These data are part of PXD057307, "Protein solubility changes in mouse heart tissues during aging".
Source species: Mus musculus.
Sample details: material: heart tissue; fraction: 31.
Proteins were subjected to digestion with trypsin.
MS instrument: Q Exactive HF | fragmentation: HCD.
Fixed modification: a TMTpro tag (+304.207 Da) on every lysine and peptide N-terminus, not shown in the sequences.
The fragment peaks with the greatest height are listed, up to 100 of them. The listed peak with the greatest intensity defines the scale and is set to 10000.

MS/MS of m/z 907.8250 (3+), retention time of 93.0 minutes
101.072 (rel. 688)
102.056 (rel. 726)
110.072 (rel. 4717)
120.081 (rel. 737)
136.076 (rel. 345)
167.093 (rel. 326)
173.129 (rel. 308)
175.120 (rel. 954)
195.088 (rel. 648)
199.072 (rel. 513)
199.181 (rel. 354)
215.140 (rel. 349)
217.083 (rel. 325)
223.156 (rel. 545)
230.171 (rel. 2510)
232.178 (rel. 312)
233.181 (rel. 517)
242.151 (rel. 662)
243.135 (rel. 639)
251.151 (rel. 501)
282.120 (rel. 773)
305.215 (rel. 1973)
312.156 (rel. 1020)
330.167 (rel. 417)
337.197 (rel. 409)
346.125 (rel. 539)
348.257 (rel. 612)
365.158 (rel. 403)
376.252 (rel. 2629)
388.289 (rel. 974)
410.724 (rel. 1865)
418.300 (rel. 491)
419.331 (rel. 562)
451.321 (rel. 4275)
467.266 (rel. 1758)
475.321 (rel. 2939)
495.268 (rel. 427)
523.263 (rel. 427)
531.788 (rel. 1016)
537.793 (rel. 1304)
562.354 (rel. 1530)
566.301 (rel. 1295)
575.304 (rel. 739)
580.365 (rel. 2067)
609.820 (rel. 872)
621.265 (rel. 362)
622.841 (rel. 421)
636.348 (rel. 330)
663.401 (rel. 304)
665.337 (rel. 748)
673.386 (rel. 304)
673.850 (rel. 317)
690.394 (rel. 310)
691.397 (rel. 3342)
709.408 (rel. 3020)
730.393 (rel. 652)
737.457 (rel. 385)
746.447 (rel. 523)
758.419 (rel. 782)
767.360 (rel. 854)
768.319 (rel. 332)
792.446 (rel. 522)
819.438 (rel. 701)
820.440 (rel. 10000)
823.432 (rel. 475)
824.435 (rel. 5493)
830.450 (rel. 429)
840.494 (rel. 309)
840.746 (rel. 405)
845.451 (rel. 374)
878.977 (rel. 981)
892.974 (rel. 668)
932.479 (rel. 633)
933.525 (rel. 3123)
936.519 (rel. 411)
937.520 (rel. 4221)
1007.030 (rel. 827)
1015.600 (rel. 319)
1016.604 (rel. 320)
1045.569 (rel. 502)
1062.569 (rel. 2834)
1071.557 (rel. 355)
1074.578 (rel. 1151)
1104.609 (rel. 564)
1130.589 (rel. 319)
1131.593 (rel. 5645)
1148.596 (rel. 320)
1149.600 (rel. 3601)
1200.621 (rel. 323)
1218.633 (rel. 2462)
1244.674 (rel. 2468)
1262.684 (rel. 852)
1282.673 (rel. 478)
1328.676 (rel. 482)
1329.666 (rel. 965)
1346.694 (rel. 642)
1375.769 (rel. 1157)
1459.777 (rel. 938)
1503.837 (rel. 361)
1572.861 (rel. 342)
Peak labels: 451.32 y1, 580.37 y2, 709.41 y3, 824.44 y4, 937.52 y5, 1074.58 y6, 537.79 y6++, 1131.59 y7, 566.30 y7++, 1218.63 y8, 609.82 y8++, 1346.69 y9, 673.85 y9++, 1459.78 y10, 730.39 y10++, 1572.86 y11, 830.45 y12++, 376.25 b1, 475.32 b2, 562.35 b3, 691.40 b4, 820.44 b5, 933.53 b6, 1062.57 b7, 1149.60 b8, 1262.68 b9, 1375.77 b10, 1503.84 b11, 892.97 b14++, 1007.03 b16++, 1071.56 b17++, 1200.62 y8-H2O, 1328.68 y9-H2O, 1329.67 y9-NH3, 665.34 y9-NH3++, 673.39 b4-H2O, 1244.67 b9-H2O, 348.26 a1, 663.40 a4, 792.45 a5, 167.09 int. GH-CO, 195.09 int. GH, 199.07 int. SE-H2O, 215.14 int. EI-CO, 217.08 int. SE, 223.16 int. HL-CO, 242.15 int. LQ, 243.14 int. EI, 251.15 int. HL, 282.12 int. SGH, 312.16 int. IES-H2O, 330.17 int. IES, 346.13 int. SEE, 101.07 immonium Q, 102.06 immonium E, 110.07 immonium H, 305.22 intact tag
Candidate peptides:
1. AVSEEIESILQSGHLDEEK (99%)
Mods: only the fixed ones
Elemental formula: C105[13C]14H195N25[15N]4O42
Theoretical neutral mass: 2720.4366 Da
Explained intensity: 78%
Cleavages seen: 18 of 18
Organism: Mus musculus
Order not shown by the fragments: none